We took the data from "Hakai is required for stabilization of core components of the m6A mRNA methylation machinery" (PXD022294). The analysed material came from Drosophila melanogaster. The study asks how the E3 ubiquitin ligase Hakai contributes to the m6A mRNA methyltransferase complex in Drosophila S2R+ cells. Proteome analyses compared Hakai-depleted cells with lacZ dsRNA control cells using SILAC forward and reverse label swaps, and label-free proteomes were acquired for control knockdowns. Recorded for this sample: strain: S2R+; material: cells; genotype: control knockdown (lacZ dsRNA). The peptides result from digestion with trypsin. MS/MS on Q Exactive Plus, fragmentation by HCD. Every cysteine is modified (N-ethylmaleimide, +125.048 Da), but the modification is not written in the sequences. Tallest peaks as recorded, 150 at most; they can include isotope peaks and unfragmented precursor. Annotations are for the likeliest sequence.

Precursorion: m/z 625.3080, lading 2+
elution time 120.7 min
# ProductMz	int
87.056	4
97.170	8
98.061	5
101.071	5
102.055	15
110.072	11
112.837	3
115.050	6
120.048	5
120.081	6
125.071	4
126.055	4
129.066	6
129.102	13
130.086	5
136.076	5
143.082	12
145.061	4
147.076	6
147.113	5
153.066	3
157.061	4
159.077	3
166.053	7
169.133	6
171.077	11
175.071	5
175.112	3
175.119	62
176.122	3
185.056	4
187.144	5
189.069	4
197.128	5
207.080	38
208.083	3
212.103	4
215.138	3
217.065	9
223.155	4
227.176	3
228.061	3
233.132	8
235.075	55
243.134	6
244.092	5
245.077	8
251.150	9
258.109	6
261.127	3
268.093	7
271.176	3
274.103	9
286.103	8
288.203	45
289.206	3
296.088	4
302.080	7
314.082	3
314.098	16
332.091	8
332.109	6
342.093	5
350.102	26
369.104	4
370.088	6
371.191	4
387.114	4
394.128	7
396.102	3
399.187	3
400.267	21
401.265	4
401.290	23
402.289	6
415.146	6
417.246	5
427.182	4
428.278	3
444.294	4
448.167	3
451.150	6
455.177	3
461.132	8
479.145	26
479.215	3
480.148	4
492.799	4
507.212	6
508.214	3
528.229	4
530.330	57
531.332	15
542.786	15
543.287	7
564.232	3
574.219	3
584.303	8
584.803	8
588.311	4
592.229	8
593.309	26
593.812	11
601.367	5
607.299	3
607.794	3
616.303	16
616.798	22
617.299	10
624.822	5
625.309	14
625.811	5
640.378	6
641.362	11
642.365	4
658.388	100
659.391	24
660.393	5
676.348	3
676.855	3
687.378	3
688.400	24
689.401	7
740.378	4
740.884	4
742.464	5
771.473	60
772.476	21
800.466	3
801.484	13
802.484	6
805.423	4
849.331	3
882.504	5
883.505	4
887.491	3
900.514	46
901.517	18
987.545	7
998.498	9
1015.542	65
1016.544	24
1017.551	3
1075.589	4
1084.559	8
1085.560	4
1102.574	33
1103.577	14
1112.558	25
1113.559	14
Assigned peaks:
101.071: immonium Q
102.055: immonium E
120.048: a1
171.077: b2-CH4SO
175.119: y1
176.122: y1 M+1
207.080: a2
208.083: a2 M+1
215.138: int(EL-CO)
217.065: b2-H2O
227.176: int(II)
235.075: b2
243.134: int(EL)
245.077: int(DE)
258.109: int(QE)
271.176: y2-NH3
286.103: b3-CH4SO
288.203: y2
289.206: y2 M+1
314.098: int(SDE-H2O)
332.091: b3-H2O
332.109: int(SDE)
350.102: b3
371.191: int(ELQ)
401.290: y3
402.289: y3 M+1
415.146: b4-CH4SO
451.150: a4
461.132: b4-H2O
479.145: b4
480.148: b4 M+1
528.229: b5-CH4SO
530.330: y4
531.332: y4 M+1
542.786: y9-H2O++
543.287: y9-H2O++ M+1
564.232: a5
574.219: b5-H2O
592.229: b5
593.309: precursor-CH4SO++
593.812: precursor-CH4SO++ M+1
616.303: precursor-H2O++
616.798: precursor-NH3++
617.299: precursor-NH3++ M+1
625.309: precursor++
625.811: precursor++ M+1
640.378: y5-H2O
641.362: y5-NH3
642.365: y5-NH3 M+1
658.388: y5
659.391: y5 M+1
660.393: y5 M+2
771.473: y6
772.476: y6 M+1
849.331: b7
882.504: y7-H2O
883.505: y7-H2O M+1
900.514: y7
901.517: y7 M+1
1015.542: y8
1016.544: y8 M+1
1017.551: y8 M+2
1084.559: y9-H2O
1085.560: y9-H2O M+1
1102.574: y9
1103.577: y9 M+1
Putative peptide: M(+15.99)SDELQEIIR
Estimated confidence: 99%
Calculated monoisotopic mass: 1248.6020 Da
Precursor error: -0.4 ppm
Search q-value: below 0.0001